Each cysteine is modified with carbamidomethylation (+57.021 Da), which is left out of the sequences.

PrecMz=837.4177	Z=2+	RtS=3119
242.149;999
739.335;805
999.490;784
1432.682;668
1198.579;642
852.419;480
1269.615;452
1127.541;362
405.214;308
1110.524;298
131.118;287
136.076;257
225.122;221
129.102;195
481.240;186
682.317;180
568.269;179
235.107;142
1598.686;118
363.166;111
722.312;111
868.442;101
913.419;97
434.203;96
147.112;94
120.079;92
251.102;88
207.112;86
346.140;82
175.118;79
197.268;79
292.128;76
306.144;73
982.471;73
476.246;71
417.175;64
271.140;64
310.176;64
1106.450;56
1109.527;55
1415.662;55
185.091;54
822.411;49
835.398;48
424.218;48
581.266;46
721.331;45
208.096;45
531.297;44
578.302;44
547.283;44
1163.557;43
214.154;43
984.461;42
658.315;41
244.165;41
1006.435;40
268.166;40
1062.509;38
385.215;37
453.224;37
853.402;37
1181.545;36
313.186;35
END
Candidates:
1) LQYAAQFLGNSGNYK (0.99)
Modifications: none; Formula: C76H112N20O23; Precursor error: -0.0 ppm; Taxon: Sordaria macrospora; Peptide ends: one end was not made by the enzyme; Residues whose order the peaks leave open: L1-Q2
Peaks accounted for:
y1: 147.112
y2: 310.176
y3: 424.218
y4: 481.240
y5: 568.269
y6: 682.317
y7: 739.335
y8: 852.419
y9: 999.490
y10: 1127.541
y11: 1198.579
y12: 1269.615
y13: 1432.682
b2: 242.149
b3: 405.214
b4: 476.246
b5: 547.283
b7: 822.411
y1-H2O: 129.102
y7-H2O: 721.331
y7-NH3: 722.312
y8-NH3: 835.398
y9-NH3: 982.471
y10-H2O: 1109.527
y10-NH3: 1110.524
y11-NH3: 1181.545
y13-NH3: 1415.662
b2-NH3: 225.122
b6-NH3: 658.315
a2: 214.154
internal YA-CO: 207.112
internal YA: 235.107
internal AAQ: 271.140
internal QY: 292.128
internal YAA: 306.144
internal QYA: 363.166
internal QYAA: 434.203
immonium F: 120.079
immonium Y: 136.076

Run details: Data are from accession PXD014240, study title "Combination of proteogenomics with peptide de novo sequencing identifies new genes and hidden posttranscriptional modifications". Sample species: Sordaria macrospora. Conditions of this sample: strain: R19027 (wild type); genotype: wild type; genome: PRJNA391581; material: mycelium; time: 7 days; medium: BMM liquid medium; method: trypsin digestion, pH 8. Digestion: trypsin.